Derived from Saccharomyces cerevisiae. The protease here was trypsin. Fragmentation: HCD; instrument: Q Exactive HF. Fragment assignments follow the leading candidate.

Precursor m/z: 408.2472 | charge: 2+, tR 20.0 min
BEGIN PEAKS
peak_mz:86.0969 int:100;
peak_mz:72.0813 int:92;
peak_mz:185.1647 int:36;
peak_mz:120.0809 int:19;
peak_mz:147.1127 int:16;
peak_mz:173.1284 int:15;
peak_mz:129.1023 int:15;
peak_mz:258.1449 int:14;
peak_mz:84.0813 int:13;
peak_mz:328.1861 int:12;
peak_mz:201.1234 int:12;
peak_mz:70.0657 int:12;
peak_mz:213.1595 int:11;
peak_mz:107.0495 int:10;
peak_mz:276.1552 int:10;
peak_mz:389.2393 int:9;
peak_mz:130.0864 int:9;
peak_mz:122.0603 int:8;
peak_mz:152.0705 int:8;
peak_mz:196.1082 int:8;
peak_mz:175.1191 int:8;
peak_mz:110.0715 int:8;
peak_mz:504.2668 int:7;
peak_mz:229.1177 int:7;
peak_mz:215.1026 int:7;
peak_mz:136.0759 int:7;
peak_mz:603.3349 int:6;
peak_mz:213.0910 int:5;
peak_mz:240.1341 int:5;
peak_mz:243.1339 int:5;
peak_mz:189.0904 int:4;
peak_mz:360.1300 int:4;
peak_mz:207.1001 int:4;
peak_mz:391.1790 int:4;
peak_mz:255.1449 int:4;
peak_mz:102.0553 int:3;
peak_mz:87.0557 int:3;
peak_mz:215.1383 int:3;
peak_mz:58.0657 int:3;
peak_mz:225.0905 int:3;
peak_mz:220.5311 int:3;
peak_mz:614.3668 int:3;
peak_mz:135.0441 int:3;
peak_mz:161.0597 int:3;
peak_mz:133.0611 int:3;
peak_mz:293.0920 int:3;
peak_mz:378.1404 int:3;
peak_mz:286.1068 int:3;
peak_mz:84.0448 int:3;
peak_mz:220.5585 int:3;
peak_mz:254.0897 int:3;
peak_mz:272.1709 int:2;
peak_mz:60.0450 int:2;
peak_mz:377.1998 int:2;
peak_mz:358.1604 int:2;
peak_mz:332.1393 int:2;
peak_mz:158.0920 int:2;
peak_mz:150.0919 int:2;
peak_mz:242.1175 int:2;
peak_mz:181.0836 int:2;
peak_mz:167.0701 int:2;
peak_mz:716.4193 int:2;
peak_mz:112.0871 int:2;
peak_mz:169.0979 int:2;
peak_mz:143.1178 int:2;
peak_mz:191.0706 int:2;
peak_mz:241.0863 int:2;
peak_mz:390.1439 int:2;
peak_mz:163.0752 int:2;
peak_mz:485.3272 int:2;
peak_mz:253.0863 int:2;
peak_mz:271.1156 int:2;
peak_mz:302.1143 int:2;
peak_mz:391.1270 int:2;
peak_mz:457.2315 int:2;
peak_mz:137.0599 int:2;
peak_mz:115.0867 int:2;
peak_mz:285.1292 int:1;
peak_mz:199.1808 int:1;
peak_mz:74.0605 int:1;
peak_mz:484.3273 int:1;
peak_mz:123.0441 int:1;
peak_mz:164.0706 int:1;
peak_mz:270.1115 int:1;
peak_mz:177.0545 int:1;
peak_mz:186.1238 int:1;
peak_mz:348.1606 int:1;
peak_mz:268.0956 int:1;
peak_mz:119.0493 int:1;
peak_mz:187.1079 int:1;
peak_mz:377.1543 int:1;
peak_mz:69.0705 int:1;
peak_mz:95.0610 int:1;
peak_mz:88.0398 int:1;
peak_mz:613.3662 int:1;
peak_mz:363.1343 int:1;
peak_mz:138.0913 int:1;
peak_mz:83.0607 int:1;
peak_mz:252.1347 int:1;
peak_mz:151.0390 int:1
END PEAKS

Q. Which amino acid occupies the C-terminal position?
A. Lysine, symbol K.

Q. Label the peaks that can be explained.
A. 147.1127 y1; 276.1552 y2; 389.2393 y3; 504.2668 y4; 603.3349 y5; 716.4193 y6; 213.1595 b2; 129.1023 y1-H2O; 130.0864 y1-NH3; 258.1449 y2-H2O; 185.1647 a2; 187.1079 int(VD-CO); 201.1234 int(DL-CO); 215.1026 int(VD); 215.1383 int(LE-CO); 229.1177 int(DL); 243.1339 int(LE); 328.1861 int(LVD); 358.1604 int(DLE); 457.2315 int(VDLE); 72.0813 Imm-V; 84.0448 Imm-E-H2O; 84.0813 Imm-K-NH3; 86.0969 Imm-L/I; 88.0398 Imm-D; 102.0553 Imm-E

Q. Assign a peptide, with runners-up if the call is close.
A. VLVDLEK
Confidence in the match: 99%

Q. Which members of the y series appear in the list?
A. y1, y2, y3, y4, y5 and y6.

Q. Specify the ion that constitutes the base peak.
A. m/z 86.0969 represents Imm-L/I, namely the immonium ion of leucine or isoleucine.